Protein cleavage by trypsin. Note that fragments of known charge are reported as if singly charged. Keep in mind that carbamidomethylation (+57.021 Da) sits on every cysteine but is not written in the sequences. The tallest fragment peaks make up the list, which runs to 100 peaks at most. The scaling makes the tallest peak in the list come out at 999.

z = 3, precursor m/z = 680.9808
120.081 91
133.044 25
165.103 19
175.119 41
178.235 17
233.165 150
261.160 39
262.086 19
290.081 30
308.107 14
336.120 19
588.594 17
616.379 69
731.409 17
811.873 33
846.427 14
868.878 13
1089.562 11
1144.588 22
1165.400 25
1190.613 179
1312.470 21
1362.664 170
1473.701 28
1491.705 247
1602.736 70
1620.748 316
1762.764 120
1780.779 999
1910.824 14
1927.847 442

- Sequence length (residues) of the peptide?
  Peptide length = 17 residues.

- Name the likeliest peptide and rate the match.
  IFCEEGDTSRDDQTLVR - 0.99

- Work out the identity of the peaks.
  120.081  Imm-F
133.044  Imm-C(cam)
175.119  y1
233.165  a2
261.160  b2
262.086  int CE-CO
290.081  int CE
308.107  int FC
616.379  y5
731.409  y6
846.427  y7
1089.562  y9
1190.613  y10
1362.664  y12
1473.701  y13-H2O
1491.705  y13
1602.736  y14-H2O
1620.748  y14
1762.764  y15-H2O
1780.779  y15
1910.824  y16-NH3
1927.847  y16

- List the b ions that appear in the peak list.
  b2.

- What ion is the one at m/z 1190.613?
  The annotation at m/z 1190.613 is y10, which stands for the last 10 residues (TSRDDQTLVR), charge 1+.